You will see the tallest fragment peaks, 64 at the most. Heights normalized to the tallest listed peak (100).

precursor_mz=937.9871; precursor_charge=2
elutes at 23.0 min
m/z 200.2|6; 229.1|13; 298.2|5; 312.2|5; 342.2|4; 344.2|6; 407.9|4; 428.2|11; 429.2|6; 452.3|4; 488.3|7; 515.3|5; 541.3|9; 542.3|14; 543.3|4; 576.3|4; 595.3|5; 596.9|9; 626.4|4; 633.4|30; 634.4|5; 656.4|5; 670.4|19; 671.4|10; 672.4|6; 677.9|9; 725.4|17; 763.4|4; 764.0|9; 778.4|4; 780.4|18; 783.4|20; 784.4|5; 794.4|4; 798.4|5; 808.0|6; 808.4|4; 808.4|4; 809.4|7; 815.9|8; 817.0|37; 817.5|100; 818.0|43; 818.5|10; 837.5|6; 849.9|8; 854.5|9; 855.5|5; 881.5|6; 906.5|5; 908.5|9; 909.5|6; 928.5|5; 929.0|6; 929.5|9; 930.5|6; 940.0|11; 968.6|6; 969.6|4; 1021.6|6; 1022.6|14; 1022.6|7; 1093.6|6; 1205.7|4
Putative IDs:
#1 LEPMAQLAIQFGNDSIK - 99%
Mods: none; Calculated mass: 1873.9608 Da; Precursor error: -0.6 ppm; Intensity explained: 36%; Cleavages seen: 10 of 16; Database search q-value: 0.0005; Protein match: NADPH-dependent 1-acyldihydroxyacetone phosphate reductase (AYR1, P40471); Position in protein: 43-59; Organism: Saccharomyces cerevisiae; Order taken from the database: P3-A5, N13-K17
Annotated peaks: 312.2: a3, 542.3: b5, 543.3: b5 iso1, 576.3: y5, 633.4: y6, 634.4: y6 iso1, 670.4: b6, 671.4: b6 iso1, 763.4: y7-17, 780.4: y7, 783.4: b7, 784.4: b7 iso1, 817.0: y15^2, 837.5: b8-17, 854.5: b8, 855.5: b8 iso1, 881.5: y16^2, 908.5: y8, 909.5: y8 iso1, 929.0: parent-18^2, 1021.6: y9, 1205.7: y11

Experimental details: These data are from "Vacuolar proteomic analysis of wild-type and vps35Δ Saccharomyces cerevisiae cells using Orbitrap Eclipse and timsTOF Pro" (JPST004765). The sample was obtained from Saccharomyces cerevisiae. The sample: strain: BY4741; material: isolated vacuoles; genotype: vps35 deletion; time: stationary phase. Digestion enzyme: trypsin. Expect fragment mass errors of up to 0.5 m/z.